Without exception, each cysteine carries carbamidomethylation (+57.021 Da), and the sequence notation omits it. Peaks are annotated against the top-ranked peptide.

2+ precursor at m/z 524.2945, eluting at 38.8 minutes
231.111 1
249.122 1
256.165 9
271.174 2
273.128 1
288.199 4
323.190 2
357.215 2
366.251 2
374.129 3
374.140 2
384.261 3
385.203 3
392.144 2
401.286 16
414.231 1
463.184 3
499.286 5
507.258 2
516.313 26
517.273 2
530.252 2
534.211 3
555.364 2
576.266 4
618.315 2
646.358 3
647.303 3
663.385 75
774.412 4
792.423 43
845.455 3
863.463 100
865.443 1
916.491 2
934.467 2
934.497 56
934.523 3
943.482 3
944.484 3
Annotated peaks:
* 288.199 = y2
* 401.286 = y3
* 516.313 = y4
* 663.385 = y5
* 792.423 = y6
* 863.463 = y7
* 934.497 = y8
* 256.165 = b3
* 385.203 = b4
* 647.303 = b6
* 271.174 = y2-NH3
* 384.261 = y3-NH3
* 499.286 = y4-NH3
* 646.358 = y5-NH3
* 323.190 = y5-H2O^2+
* 774.412 = y6-H2O
* 845.455 = y7-H2O
* 916.491 = y8-H2O
* 357.215 = a4
* 392.144 = internal EFD
* 463.184 = internal AEFD
Potential peptides:
  LAAEFDLIR, confident
Modifications: none
Formula: C48H78N12O14
Share of listed intensity explained: 90%
Cleavages seen: 7 of 8
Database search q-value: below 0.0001
From protein: BMFP membrane fusogenic protein (CCNA_00526, A0A0H3C618)
Residues: 40-48
Protein's organism: Caulobacter vibrioides
Residues whose order the peaks leave open: I8-R9

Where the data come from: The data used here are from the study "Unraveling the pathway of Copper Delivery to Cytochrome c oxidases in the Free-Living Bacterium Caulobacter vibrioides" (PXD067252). The analysed material came from Caulobacter vibrioides NA1000. Sample conditions: strain: NA1000; material: whole cells. Digestion of the proteins employed trypsin. Tandem mass spectra were obtained on timsTOF Pro.